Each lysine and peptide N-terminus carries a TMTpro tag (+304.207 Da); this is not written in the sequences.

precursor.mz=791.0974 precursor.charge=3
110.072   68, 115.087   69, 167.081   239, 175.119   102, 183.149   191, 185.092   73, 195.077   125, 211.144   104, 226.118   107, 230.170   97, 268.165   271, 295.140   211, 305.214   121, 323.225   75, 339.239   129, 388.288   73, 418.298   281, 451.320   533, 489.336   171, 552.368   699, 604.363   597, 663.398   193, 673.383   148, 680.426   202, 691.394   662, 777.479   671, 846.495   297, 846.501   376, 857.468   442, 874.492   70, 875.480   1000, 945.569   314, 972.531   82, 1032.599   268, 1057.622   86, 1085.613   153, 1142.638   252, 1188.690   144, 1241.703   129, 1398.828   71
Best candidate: LADSPSPLGVSVS(+79.97)PQTK
Confidence in the match: 0.99
Modifications: phosphorylation on S13
Intensity explained: 87%
Backbone bonds with an ion: 13 of 16
Termini: one end was not made by the enzyme
Labelled peaks:
110.072   68 n/a, 115.087   69 n/a, 167.081   239 internal-SP-H2O, 175.119   102 n/a, 183.149   191 internal-PL-CO, 185.092   73 internal-SP, 195.077   125 n/a, 211.144   104 internal-PL, 226.118   107 internal-PQ, 230.170   97 n/a, 268.165   271 internal-PLG, 295.140   211 n/a, 305.214   121 intact tag, 323.225   75 n/a, 339.239   129 n/a, 388.288   73 n/a, 418.298   281 b1, 451.320   533 y1, 489.336   171 b2, 552.368   699 y2, 604.363   597 b3, 663.398   193 y3-NH3, 673.383   148 b4-H2O, 680.426   202 y3, 691.394   662 b4, 777.479   671 y4, 846.495   297 n/a, 846.501   376 y5-H3PO4, 857.468   442 b6-H2O, 874.492   70 n/a, 875.480   1000 b6, 945.569   314 y6-H3PO4, 972.531   82 b7, 1032.599   268 y7-H3PO4, 1057.622   86 a8, 1085.613   153 b8, 1142.638   252 b9, 1188.690   144 y9-H3PO4, 1241.703   129 b10, 1398.828   71 y11-H3PO4

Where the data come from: Sample species: Homo sapiens. SP3 digestion with Lys-C/trypsin, serial TiO2 then Fe-NTA phosphopeptide enrichment, TMTpro labelling, high-pH reversed-phase fractionation into 12 fractions, nanoLC C18 on Q Exactive HF-X, MS2 by HCD. Sample conditions: material: left ventricular myocardium. The peptides result from digestion with trypsin. Mass spectrometer used: Q Exactive HF-X. The peak lists were processed by MaxQuant, which moves fragments of known charge to their 1+ m/z.